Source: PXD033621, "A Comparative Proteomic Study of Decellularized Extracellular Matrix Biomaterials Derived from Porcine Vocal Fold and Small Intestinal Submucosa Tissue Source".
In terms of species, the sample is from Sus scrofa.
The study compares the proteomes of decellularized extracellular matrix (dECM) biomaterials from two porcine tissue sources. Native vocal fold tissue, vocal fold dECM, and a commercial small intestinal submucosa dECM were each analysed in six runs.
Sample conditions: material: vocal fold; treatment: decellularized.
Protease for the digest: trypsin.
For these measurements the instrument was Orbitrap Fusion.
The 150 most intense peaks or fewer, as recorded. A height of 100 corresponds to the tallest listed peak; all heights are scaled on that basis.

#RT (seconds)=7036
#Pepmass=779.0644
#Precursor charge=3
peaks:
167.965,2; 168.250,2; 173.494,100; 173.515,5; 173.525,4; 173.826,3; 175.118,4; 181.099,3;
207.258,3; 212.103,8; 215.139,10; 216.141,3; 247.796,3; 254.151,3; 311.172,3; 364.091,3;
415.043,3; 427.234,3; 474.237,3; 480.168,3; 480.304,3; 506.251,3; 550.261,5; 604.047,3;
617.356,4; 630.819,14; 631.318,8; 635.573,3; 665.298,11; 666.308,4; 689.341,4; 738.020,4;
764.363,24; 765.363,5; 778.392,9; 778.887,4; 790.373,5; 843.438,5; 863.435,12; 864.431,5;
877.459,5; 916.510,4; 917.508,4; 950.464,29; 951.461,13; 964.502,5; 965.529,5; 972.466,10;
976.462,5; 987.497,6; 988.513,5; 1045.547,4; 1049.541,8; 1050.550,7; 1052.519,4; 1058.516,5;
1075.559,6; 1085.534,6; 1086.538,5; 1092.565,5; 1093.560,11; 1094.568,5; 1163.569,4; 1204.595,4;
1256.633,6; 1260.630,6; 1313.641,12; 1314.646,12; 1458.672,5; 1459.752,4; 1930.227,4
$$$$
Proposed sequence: LTGMAFRVPTPNVSVVDLTC[Carboxymethyl]R at M+1 (0.65); alternatively LTGMAFRVPTPDVSVVDLTC[Carboxymethyl]R (0.25)
Neutral mass: 2334.171 Da (M+1 peak)
Fragment annotation (best match): y1 = 175.118; y4 = 550.261; y5 = 665.298; y6 = 764.363; y7 = 863.435; y8 = 950.464; y9 = 1049.541; y10 = 1163.569; y11 = 1260.630; y11 2+ = 630.819; b2 = 215.139; b5 = 474.237; b3-H2O = 254.151; internal PNV = 311.172; b2 M+1 = 216.141; y11 2+ M+1 = 631.318; y6 M+1 = 765.363; y8 M+1 = 951.461; y9 M+1 = 1050.550